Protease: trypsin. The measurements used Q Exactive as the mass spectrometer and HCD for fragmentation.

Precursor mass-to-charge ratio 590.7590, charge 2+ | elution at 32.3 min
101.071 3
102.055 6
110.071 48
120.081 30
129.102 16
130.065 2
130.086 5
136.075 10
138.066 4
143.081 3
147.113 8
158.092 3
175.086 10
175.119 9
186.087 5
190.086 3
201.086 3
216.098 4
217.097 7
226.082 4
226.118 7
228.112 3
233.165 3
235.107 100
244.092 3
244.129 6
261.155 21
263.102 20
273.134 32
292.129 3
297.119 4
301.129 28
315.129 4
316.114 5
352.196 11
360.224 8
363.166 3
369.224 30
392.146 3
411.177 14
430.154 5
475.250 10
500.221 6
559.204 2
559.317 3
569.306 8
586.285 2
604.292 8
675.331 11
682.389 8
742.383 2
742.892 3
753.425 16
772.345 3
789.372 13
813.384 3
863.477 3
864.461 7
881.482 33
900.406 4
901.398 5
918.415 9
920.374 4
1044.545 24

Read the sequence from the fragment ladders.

For the precursor at m/z 590.7590 in charge state 2+, the neutral mass is 1179.503 Da.

y series, read from the C-terminus, beginning at water plus a proton (19.018):
y1 147.113: +128.095 = K
y2 261.155: +114.042 = N
y3 360.224: +99.069 = V
y4 475.250: +115.026 = D
y5 604.292: +129.042 = E
y6 675.331: +71.039 = A
y7 789.372: +114.041 = N
y8 918.415: +129.043 = E
MH+ minus the last y ion: 262.10 = a gap that fits D + F, or M + M (order open)

b ladder, starting at 1.007 for a proton, read from the N-terminus:
b2 263.102: +262.095 = a gap that fits D + F, or M + M (order open)
b3 392.146: +129.044 = E

From these steps alone: [262.095]ENAEDVNK.

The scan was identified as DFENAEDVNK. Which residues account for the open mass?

262.095: DF, 262.095 by calculation
Its calculated mass is 1179.504 Da, and the precursor gives 1179.503.

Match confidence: very high, 99%
Interpreted peaks: 147.113 (y1) | 261.155 (y2) | 360.224 (y3) | 475.250 (y4) | 604.292 (y5) | 675.331 (y6) | 789.372 (y7) | 918.415 (y8) | 263.102 (b2) | 392.146 (b3) | 129.102 (y1-H2O) | 130.086 (y1-NH3) | 244.129 (y2-NH3) | 586.285 (y5-H2O) | 772.345 (y7-NH3) | 900.406 (y8-H2O) | 235.107 (a2) | 158.092 (internal NA-CO) | 186.087 (internal NA) | 201.086 (internal AE) | 216.098 (internal EN-CO) | 226.082 (internal EN-H2O) | 244.092 (internal EN) | 297.119 (internal ENA-H2O) | 315.129 (internal ENA) | 316.114 (internal AED) | 430.154 (internal NAED) | 102.055 (imm(E)) | 120.081 (imm(F))